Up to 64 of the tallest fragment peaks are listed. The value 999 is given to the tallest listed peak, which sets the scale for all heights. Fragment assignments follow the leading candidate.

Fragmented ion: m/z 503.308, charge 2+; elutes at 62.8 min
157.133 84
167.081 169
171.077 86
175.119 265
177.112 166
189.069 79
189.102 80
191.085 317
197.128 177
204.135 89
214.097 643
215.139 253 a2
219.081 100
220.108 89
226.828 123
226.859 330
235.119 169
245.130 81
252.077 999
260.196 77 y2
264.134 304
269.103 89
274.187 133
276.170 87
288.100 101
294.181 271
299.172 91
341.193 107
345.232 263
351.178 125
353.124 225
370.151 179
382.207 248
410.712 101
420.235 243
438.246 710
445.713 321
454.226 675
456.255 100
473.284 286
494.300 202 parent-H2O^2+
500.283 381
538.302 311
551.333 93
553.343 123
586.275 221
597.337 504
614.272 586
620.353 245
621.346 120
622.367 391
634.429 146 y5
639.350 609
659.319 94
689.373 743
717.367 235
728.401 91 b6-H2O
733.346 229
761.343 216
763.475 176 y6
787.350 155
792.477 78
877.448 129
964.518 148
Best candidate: ELEFKVIK, 60%; alternatively VLYRQAVR selected as M+1, 5%
More than one sequence is compatible with the scan.
Precursor neutral mass: 1004.601 Da

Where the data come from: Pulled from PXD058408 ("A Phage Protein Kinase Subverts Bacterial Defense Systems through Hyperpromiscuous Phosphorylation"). Species sampled: Escherichia coli. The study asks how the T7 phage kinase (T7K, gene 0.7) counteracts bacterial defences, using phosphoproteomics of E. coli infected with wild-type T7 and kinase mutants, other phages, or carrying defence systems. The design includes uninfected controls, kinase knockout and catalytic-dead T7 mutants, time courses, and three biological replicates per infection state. Digested with trypsin. The fragmentation method was HCD.